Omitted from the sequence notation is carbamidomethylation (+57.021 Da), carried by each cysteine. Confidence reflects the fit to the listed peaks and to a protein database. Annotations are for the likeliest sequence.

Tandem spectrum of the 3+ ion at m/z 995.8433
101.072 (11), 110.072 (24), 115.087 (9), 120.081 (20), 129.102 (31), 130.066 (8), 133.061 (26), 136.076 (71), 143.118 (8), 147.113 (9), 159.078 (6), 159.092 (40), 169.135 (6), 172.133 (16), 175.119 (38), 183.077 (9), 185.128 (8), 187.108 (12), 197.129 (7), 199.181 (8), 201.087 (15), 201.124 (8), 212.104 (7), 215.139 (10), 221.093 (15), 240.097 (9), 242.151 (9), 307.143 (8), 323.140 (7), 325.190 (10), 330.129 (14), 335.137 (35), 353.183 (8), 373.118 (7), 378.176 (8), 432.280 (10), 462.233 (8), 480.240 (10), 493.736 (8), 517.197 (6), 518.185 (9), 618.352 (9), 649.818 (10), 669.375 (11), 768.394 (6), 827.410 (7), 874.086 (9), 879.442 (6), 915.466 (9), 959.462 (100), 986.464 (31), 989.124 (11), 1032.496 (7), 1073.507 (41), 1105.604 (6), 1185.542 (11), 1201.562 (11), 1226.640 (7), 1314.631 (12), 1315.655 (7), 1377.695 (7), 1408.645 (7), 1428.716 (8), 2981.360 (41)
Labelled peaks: y1 at 147.11; y4 at 432.28; y6 at 618.35; y9 at 959.46; y9^2 at 480.24; y10 at 1073.51; y11 at 1201.56; y12 at 1314.63; b2 at 221.09; b3 at 335.14; b12^2 at 649.82; y1-H2O at 129.10; b5-H2O at 517.20; b5-NH3 at 518.19; a3 at 307.14; internal-AE-H2O at 183.08; internal-LA at 185.13; internal-TI-H2O at 197.13; internal-AE at 201.09; internal-LS at 201.12; internal-NP at 212.10; internal-TI at 215.14; internal-LQ at 242.15; internal-AEE at 330.13; immonium Q at 101.07; immonium H at 110.07; immonium F at 120.08; immonium Y at 136.08
Peptide call: YGNAEEILSLAHFIILQNPDEADATIK (confidence 90%)
Mods: none
Calculated mass: 2984.5131 Da
Mass error: -1.7 ppm
Intensity explained: 55%
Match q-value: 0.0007
Organism: Trypanosoma brucei
Residues whose order the peaks leave open: Y1-G2, A4-H12, F13-I15, P19-E21, A22-D23, A24-I26

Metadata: Sample source (organism): Trypanosoma brucei. The sample: material: cells; time: bloodstream form. The protease used was trypsin. MS instrument: Q Exactive. The peak lists were processed by MaxQuant, which moves fragments of known charge to their 1+ m/z.